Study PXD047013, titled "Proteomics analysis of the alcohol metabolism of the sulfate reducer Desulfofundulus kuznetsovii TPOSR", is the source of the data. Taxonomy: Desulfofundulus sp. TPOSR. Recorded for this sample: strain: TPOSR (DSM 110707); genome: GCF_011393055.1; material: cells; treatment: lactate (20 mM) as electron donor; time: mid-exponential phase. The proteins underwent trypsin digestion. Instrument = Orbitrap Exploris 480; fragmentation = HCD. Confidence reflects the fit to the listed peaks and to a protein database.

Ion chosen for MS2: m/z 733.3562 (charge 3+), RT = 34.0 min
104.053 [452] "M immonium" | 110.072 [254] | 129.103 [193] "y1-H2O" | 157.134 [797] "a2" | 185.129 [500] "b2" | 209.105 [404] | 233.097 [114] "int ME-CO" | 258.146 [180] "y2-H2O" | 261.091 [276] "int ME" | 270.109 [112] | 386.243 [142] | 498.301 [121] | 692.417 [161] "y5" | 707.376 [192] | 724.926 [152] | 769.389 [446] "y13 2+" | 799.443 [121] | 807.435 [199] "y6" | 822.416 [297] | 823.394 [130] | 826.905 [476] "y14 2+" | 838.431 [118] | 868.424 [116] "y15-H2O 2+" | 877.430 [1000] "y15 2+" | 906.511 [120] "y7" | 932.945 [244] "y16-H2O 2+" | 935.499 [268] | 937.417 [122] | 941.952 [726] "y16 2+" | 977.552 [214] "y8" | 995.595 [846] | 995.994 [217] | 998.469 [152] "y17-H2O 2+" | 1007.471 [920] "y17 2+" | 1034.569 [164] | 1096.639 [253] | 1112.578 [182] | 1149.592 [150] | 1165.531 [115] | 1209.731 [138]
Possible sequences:
  ALMETN[Deamidated]GDMEKAVDFLREK (99%)
Modifications: deamidation on N6; Chemical formula: C93H152N24O33S2; Calculated mass: 2197.0395 Da; Mass error: +3.3 ppm; Explained intensity: 62%; Cleavages seen: 9 of 18; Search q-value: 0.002; Source protein: Elongation factor Ts (tsf, A0A1M6B2X9); Position in protein: 26-44